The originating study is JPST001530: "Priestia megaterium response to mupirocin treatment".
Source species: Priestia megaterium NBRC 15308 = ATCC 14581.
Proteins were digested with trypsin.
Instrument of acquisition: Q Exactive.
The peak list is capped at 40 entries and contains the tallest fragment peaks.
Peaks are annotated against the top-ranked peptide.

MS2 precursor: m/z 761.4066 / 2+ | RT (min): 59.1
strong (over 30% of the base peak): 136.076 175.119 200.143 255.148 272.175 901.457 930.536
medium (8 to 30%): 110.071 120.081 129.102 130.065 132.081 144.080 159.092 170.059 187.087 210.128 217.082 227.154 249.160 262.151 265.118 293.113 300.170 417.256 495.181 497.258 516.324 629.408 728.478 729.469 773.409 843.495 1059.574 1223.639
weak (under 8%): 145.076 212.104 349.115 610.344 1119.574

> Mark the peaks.
immonium Y: 136.076
immonium W: 159.092
y1: 175.119
ES internal: 217.082
YE-CO internal: 265.118
a2: 272.175
YE internal: 293.113
b2: 300.170
y4: 417.256
y5: 516.324
y6: 629.408
y7: 728.478
y9: 930.536
y10: 1059.574

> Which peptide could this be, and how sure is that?
WIYESDVLVGGKR, probability 0.99

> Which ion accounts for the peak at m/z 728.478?
m/z 728.478, ion y7, the last 7 residues (VLVGGKR), charge 1+.

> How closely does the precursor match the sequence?
The theoretical m/z is 761.4066, which gives an error of -0.1 ppm.

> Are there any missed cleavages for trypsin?
The missed-cleavage count is 1, with no cut after K12.

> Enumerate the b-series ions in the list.
b2.